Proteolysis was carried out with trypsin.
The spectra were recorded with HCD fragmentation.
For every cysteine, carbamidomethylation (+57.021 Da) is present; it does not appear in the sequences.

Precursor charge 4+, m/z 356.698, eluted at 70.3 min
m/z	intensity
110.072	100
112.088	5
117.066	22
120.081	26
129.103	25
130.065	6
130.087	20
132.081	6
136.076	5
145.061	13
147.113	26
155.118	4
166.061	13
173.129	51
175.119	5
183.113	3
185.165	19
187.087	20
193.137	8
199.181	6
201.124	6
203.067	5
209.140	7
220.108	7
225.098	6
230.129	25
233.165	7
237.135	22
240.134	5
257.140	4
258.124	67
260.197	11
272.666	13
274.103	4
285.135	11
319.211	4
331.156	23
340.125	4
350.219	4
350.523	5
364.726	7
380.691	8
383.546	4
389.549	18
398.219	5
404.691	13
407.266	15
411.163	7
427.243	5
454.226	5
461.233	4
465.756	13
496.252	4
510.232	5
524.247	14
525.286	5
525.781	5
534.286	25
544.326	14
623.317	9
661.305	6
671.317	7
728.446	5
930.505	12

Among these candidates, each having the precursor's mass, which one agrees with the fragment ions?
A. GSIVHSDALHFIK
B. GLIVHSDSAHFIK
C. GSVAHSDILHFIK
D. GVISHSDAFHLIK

A; GSIVHSDALHFIK. b and y ions with a match: 13 for A, 5 for B, 7 for C and 7 for D.

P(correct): 0.99
Identified fragments: imm H at 110.072, internal SI-CO at 173.129, y1 at 147.113, imm F at 120.081, y1-H2O at 129.103, y9++ at 534.286, a2 at 117.066, internal VH at 237.135, y1-NH3 at 130.087, y10+++ at 389.549, y3 at 407.266, y4 at 544.326, y8++ at 465.756, y4++ at 272.666, b2 at 145.061, y8 at 930.505, y2 at 260.197, internal HF at 285.135, internal HSDA at 411.163, internal VH-CO at 209.140, y6++ at 364.726, internal SI at 201.124, internal HS at 225.098, internal LHF at 398.219, b3-H2O at 240.134, y6 at 728.446, internal SD at 203.067, y9-H2O++ at 525.286, y11+++ at 427.243, internal SDA at 274.103, internal HSD at 340.125, internal IVH at 350.219, internal HF-CO at 257.140, internal SI-H2O at 183.113